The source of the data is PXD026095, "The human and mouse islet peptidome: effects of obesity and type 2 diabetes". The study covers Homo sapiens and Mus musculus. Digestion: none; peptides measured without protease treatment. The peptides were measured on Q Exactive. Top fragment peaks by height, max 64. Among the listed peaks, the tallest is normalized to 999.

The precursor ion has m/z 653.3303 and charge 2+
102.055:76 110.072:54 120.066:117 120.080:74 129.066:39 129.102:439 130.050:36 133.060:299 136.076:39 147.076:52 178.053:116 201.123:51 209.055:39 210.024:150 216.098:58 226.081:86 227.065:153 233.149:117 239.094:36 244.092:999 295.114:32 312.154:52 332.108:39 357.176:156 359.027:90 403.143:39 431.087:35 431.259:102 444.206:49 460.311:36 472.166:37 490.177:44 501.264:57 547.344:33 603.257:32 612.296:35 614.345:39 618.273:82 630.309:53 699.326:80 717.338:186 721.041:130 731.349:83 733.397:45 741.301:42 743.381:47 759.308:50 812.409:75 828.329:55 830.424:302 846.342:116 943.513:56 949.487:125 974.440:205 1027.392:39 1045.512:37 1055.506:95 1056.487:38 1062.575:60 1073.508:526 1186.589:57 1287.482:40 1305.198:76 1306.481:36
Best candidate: DQLSEDASKVIT
Estimated confidence: 0.99
Calculated mass: 1304.6460 Da
Mass error: +0.1 ppm
Share of listed intensity explained: 52%
Bond coverage: 9 of 11
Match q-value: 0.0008
Protein match: Secretogranin-2 (Scg2, Q03517)
Protein positions: 303-314
Taxon: Mus musculus
Measured neutral mass: 1304.646 Da
Residues whose order the peaks leave open: D1-Q2, D6-A7
Peaks accounted for: 120.066 -> y1, 233.149 -> y2, 460.311 -> y4, 547.344 -> y5, 733.397 -> y7, 949.487 -> y9, 1062.575 -> y10, 244.092 -> b2, 357.176 -> b3, 444.206 -> b4, 759.308 -> b7, 846.342 -> b8, 974.440 -> b9, 1073.508 -> b10, 1186.589 -> b11, 102.055 -> y1-18, 226.081 -> b2-18, 227.065 -> b2-17, 741.301 -> b7-18, 828.329 -> b8-18, 1055.506 -> b10-18, 1056.487 -> b10-17, 216.098 -> a2, 1045.512 -> a10, 201.123 -> internal-LS, 332.108 -> internal-SED, 403.143 -> internal-SEDA